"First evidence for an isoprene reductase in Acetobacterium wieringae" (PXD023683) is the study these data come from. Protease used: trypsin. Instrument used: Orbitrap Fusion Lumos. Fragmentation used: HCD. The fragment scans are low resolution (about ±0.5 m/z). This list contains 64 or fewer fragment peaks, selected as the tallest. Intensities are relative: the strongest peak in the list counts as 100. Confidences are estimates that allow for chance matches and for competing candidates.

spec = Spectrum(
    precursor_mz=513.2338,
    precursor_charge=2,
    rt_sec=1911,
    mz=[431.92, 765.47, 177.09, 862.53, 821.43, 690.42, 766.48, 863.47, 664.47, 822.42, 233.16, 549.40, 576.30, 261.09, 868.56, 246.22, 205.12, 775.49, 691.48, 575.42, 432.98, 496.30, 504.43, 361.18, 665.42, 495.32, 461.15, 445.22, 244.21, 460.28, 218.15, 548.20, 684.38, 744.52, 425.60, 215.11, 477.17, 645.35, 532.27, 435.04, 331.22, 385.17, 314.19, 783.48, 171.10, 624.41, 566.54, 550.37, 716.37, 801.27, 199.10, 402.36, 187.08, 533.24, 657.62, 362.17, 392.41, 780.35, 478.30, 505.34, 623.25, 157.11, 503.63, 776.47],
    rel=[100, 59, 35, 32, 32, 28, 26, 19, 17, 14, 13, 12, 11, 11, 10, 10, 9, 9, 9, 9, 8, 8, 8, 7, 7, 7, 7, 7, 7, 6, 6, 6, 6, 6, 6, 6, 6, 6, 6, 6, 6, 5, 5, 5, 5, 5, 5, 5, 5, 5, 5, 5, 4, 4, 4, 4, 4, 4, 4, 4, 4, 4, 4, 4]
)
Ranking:
* GFMDDVDVK (99%)
Molecular formula: C44H68N10O16S | Calculated monoisotopic mass: 1024.4535 Da | Mass error: -0.5 ppm | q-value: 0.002
Fragment annotation: a2 177.09; b2-H2O 187.08; b2 205.12; y2 246.22; y3 361.18; y4 460.28; b5-H2O 548.20; y5 575.42; y6 690.42; y6 M+1 691.48; b7 780.35; y7 821.43; y7 M+1 822.42